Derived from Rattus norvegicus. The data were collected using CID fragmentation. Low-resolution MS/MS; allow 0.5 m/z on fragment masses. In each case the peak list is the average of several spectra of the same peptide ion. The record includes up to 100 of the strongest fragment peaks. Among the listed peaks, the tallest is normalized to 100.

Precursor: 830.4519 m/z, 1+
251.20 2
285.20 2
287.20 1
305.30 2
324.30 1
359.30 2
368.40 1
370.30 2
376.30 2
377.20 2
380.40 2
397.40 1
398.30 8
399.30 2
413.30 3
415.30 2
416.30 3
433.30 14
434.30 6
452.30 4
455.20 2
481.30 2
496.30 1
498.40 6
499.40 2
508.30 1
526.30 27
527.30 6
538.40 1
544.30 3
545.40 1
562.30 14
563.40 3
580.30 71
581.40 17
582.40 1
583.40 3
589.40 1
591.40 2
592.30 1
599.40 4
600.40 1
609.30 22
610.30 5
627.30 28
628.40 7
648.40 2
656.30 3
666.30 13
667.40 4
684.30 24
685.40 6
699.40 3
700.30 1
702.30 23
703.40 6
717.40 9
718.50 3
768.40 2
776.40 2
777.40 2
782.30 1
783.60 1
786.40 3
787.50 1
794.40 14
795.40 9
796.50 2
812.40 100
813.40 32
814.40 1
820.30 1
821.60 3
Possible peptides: {"IHFGATGK": "almost certain, 99%"}
Calculated monoisotopic mass: 829.4446 Da
Explained intensity: 69%
Cleavages seen: 6 of 7
Order not shown by the fragments: G4-A5
Assignments: a3 = 370.30, b3 = 398.30, b3+i = 399.30, y5 = 433.30, y5+i = 434.30, b5 = 526.30, b5+i = 527.30, y6-H2O = 562.30, y6-H2O+i = 563.40, y6 = 580.30, y6+i = 581.40, b6-H2O = 609.30, b6-H2O+i = 610.30, b6 = 627.30, b6+i = 628.40, b7-H2O = 666.30, b7-H2O+i = 667.40, b7 = 684.30, b7+i = 685.40, y7 = 717.40, y7+i = 718.50, parent-H2O = 812.40